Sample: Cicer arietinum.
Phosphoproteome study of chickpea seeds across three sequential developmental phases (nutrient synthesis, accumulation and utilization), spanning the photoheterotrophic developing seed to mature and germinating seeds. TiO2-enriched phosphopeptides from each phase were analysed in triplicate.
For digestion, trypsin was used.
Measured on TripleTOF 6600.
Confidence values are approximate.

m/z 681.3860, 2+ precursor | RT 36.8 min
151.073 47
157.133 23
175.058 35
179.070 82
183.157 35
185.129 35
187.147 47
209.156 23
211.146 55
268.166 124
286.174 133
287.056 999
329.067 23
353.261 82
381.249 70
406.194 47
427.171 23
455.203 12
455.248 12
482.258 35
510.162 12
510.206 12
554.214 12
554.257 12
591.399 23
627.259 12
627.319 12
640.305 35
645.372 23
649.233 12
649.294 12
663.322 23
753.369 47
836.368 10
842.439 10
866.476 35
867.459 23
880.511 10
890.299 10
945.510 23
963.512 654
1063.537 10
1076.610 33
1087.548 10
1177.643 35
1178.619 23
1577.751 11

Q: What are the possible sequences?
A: LATLPLLSFSGDK [high]

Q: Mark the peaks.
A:
mz,ion
963.512,y9
286.174,b3
268.166,b3-H2O
381.249,b4-H2O
406.194,y4
753.369,y7
185.129,b2
482.258,y9²⁺
640.305,y6
866.476,y8
1177.643,y11
1076.610,y10
157.133,a2
945.510,y9-H2O

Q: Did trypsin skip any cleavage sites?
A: None present.

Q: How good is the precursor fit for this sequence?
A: A theoretical m/z of 681.3874 puts the error at -2.0 ppm.